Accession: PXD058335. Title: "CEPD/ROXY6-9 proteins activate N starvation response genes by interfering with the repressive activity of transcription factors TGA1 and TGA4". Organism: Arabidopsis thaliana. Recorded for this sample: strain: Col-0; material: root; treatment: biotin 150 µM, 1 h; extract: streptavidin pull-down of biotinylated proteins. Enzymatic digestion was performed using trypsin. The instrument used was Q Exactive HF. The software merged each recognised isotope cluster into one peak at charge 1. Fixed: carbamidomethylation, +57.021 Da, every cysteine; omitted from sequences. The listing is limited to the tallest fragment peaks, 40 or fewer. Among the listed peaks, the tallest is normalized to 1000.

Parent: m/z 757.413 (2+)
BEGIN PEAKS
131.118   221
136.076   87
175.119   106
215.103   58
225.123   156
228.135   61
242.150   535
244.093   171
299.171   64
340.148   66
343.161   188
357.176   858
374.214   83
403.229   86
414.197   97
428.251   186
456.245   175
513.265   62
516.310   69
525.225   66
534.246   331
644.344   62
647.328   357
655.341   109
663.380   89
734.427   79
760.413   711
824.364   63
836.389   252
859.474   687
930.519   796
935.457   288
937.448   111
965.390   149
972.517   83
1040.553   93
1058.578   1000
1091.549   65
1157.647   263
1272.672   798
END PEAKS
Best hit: LQDVQAVLLCAQR
Est. probability: 99%
Modified residues: only the fixed ones
Chemical formula: C64H112N20O20S
Bond coverage: 10 of 12
Precursor neutral mass: 1512.811 Da
Residues whose order the peaks leave open: L1-Q2, A11-Q12
Peaks accounted for:
mz,ion
175.12,y1
215.10,int DV
225.12,b2-NH3
228.14,int VQ
242.15,b2
244.09,int QD
299.17,int VQA
340.15,b3-NH3
343.16,int QDV
357.18,b3
374.21,y3
414.20,int DVQA
428.25,a4
456.25,b4
534.25,y4
647.33,y5
655.34,b6
760.41,y6
859.47,y7
930.52,y8
1058.58,y9
1157.65,y10
1272.67,y11